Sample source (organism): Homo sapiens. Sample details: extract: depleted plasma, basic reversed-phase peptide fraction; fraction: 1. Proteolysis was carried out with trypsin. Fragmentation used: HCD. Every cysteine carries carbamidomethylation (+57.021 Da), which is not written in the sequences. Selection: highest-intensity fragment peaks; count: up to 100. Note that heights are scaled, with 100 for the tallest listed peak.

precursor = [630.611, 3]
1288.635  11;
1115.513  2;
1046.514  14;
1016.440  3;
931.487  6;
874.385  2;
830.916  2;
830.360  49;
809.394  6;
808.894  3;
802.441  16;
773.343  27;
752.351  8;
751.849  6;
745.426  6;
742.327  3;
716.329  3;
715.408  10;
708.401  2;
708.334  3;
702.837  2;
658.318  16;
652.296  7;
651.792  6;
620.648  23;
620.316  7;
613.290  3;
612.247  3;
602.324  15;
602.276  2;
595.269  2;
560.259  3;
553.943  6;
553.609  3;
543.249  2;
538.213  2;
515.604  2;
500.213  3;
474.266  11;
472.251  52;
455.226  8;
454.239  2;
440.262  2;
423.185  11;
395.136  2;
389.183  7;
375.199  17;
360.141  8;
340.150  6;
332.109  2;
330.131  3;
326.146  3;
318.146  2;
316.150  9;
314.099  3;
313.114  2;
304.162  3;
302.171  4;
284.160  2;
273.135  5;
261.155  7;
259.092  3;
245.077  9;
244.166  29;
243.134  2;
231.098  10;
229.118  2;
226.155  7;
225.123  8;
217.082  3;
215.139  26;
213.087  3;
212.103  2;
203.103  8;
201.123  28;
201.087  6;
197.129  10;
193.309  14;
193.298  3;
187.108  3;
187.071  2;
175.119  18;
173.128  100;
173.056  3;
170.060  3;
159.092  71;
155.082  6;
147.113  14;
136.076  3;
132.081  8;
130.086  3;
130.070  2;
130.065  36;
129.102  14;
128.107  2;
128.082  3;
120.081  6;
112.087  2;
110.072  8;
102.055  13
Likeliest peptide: SLTEEAENWGDGEPNNK
How sure: near certain
Modified residues: none; Elemental formula: C78H116N22O33; Theoretical neutral mass: 1888.8075 Da; Matched intensity: 55%; Bond coverage: 11 of 16; From protein: L-selectin (SELL, P14151); Location: 106-122; Protein's organism: Homo sapiens; Order not fixed by the main ion series: S1-L2, A6-N8, G12-E13
Ions assigned:
mz,ion
147.113,y1
261.155,y2
375.199,y3
472.251,y4
658.318,y6
773.343,y7
830.360,y8
1016.440,y9
201.123,b2
302.171,b3
560.259,b5
874.385,b8
129.102,y1-H2O
130.086,y1-NH3
454.239,y4-H2O
455.226,y4-NH3
500.213,y9-NH3++
284.160,b3-H2O
742.327,b7-H2O
173.128,a2
173.056,int(GD)
187.071,int(GE)
197.129,int(LT-H2O)
201.087,int(EA)
203.103,int(TE-CO)
212.103,int(PN)
213.087,int(TE-H2O)
215.139,int(LT)
231.098,int(TE)
259.092,int(EE)
326.146,int(PNN)
330.131,int(EEA)
360.141,int(TEE)
102.055,immonium E
159.092,immonium W